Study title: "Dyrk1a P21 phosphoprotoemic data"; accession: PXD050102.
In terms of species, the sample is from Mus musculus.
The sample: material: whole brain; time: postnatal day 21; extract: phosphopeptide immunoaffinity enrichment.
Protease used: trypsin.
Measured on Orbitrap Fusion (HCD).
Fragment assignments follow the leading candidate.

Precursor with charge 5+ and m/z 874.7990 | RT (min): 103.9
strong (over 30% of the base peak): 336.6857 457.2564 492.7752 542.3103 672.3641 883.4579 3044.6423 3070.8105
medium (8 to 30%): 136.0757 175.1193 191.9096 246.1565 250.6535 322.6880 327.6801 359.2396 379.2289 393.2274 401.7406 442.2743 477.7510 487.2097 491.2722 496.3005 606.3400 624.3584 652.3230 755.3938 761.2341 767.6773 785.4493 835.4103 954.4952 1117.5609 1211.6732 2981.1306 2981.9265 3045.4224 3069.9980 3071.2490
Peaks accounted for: 175.1193 y1 +R, 246.1565 y2 +A, 359.2396 y3 +L, 496.3005 y4 +H, 624.3584 y5 +Q, 755.3938 y6 +M, 883.4579 y7 +Q, 954.4952 y8 +A, 477.7510 y8^2+, 1117.5609 y9 +Y, 442.2743 b1 +[TMTpro]-H, 672.3641 b3 +TE, 336.6857 b3^2+, 785.4493 b4 +I, 393.2274 b4^2+, 457.2564 b5^2+ +Q, 492.7752 b6^2+ +A, 542.3103 b7^2+ +V, 1211.6732 b8 +Q, 606.3400 b8^2+, 327.6801 b3-18^2+, 136.0757 immonium Y
Proposed sequence: [TMTpro]-HTEIQAVQPPHLDFQESQDS[Phospho]LS[Phospho]DGEYAQMQHLAR (prob. 0.35); or [TMTpro]-HTEIQAVQPPHLDFQES[Phospho]QDS[Phospho]LSDGEYAQMQHLAR (prob. 0.30); or [TMTpro]-HTEIQAVQPPHLDFQES[Phospho]QDSLS[Phospho]DGEYAQMQHLAR (prob. 0.30)
Too few site-determining ions to place the modification firmly.
Organism: Mus musculus | Neutral mass: 4368.959 Da